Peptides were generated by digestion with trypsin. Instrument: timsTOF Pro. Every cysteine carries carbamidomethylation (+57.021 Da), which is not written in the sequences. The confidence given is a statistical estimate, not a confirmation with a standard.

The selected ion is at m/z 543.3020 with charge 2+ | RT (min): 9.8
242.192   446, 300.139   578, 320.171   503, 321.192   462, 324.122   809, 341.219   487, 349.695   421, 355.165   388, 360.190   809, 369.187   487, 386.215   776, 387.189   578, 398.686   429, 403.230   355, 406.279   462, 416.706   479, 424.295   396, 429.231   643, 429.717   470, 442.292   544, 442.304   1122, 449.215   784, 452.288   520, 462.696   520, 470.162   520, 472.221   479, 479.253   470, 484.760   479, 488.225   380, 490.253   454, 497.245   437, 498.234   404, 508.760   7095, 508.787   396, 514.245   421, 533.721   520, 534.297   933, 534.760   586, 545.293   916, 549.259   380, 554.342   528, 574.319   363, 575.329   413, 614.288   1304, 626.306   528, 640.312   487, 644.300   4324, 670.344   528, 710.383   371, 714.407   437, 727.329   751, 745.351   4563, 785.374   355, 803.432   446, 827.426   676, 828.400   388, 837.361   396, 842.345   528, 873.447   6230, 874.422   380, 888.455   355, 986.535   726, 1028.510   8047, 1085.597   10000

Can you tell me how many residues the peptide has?
Number of residues: 10.

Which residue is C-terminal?
R, arginine.

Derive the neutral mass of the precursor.
Using (m/z − 1.00728) × 2, the mass is 1084.589 Da.

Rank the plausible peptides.
VLKTEEPGGR - 0.99

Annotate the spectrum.
369.187 (y4-NH3), 386.215 (y4), 424.295 (b4-H2O), 442.304 (b4), 484.760 (y9-H2O++), 497.245 (y5-H2O), 498.234 (y5-NH3), 534.297 (p-H2O++), 644.300 (y6), 727.329 (y7-H2O), 745.351 (y7), 873.447 (y8), 986.535 (y9), 1085.597 (p)

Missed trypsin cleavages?
1, on the C-terminal side of K3.